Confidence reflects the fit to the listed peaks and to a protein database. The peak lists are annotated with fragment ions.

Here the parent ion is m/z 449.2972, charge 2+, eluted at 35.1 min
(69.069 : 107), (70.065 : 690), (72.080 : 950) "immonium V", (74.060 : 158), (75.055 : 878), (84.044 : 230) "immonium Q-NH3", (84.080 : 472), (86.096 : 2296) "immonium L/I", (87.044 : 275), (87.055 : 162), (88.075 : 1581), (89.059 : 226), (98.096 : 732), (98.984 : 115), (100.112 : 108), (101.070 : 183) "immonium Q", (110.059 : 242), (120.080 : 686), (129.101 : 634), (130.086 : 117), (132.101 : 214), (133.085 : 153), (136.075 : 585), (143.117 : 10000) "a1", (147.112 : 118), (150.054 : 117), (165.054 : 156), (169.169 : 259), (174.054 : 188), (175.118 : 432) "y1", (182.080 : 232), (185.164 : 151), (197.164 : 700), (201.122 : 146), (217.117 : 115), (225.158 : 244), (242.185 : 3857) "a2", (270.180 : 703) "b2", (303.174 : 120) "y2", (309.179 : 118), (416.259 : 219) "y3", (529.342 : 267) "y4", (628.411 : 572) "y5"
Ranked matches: {"(cam)-IVVLLQR": "likely, 65%"}
Observed mass: 896.580 Da

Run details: Proteolysis: trypsin. The technique used to fragment the peptides was HCD.